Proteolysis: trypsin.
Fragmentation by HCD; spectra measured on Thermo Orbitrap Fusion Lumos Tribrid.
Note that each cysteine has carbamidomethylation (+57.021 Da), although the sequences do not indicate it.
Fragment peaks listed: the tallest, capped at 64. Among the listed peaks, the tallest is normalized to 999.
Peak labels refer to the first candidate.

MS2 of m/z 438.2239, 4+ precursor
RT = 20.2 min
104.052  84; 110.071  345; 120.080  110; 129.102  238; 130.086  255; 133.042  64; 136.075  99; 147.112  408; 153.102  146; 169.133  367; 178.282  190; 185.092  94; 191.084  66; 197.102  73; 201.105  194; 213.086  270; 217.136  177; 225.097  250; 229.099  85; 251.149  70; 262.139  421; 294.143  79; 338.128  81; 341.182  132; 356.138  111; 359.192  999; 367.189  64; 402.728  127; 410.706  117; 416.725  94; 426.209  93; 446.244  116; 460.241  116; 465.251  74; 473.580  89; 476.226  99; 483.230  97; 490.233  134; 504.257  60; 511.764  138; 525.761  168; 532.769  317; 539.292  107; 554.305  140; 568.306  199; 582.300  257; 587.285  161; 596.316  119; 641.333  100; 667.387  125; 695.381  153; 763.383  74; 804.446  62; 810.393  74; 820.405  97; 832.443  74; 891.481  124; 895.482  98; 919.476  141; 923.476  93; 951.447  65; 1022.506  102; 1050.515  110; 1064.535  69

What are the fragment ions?
104.052 is imm(M), 110.071 is imm(H), 129.102 is y1-H2O, 130.086 is y1-NH3, 147.112 is y1, 185.092 is int(PD-CO), 197.102 is int(SH-CO), 201.105 is int(PM-CO), 213.086 is int(PD), 217.136 is a2, 225.097 is int(SH), 229.099 is int(PM), 251.149 is int(HL), 262.139 is y2, 294.143 is y5++, 338.128 is int(MSH-H2O), 341.182 is y3-H2O, 356.138 is int(MSH), 359.192 is y3, 426.209 is int(GRPD), 473.580 is y13+++, 490.233 is y4, 504.257 is b9++, 532.769 is b10++, 582.300 is b5, 587.285 is y5, 641.333 is y12++, 810.393 is y15-NH3++, 1064.535 is b10

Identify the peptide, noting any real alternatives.
LMSHLGRPDGVPMPDK
Reliability: 99%